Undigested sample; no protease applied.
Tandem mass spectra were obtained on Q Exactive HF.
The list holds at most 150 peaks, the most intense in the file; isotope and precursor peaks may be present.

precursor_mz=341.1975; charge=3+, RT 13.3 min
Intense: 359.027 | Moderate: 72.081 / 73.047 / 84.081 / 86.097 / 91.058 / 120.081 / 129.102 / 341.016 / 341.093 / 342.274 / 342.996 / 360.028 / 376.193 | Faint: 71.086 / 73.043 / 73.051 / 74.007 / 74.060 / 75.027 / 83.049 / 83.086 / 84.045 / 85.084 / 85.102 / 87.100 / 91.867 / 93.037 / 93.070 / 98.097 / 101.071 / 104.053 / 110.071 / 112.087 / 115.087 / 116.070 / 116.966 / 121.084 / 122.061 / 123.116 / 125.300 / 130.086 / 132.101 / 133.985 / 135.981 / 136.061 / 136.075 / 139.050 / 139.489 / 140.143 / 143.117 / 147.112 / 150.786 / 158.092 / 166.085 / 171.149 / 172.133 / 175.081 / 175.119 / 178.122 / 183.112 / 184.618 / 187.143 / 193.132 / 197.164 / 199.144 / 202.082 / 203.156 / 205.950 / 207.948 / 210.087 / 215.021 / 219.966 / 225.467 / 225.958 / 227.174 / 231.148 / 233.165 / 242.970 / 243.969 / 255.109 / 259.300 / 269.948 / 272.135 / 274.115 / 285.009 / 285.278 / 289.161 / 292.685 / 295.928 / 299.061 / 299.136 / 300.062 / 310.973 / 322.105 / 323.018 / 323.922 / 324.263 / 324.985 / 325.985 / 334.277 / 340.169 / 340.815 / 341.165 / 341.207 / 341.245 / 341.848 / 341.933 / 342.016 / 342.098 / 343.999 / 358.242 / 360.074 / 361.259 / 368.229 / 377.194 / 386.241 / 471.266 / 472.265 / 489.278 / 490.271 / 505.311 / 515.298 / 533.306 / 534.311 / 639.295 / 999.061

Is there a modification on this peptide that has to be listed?
None.

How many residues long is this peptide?
9 amino acid residues.

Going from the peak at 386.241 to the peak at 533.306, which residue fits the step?
The gap equals 147.065 and corresponds to phenylalanine (F), which has a residue mass of 147.068.

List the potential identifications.
KIGSFLSNR
Estimated confidence: confident

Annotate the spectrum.
175.119,y1 +R
289.161,y2 +N
376.193,y3 +S
489.278,y4 +L
386.241,b4
533.306,b5 +F
158.092,y1-NH3
272.135,y2-NH3
471.266,y4-H2O
368.229,b4-H2O
184.618,b4-H2O 2+
515.298,b5-H2O
358.242,a4
505.311,a5
84.081,Imm-K-NH3
86.097,Imm-L/I
112.087,Imm-R-NH3
120.081,Imm-F
85.084,Imm-K-NH3 isotope
87.100,Imm-L/I isotope
121.084,Imm-F isotope
377.194,y3 isotope
472.265,y4-H2O isotope
534.311,b5 isotope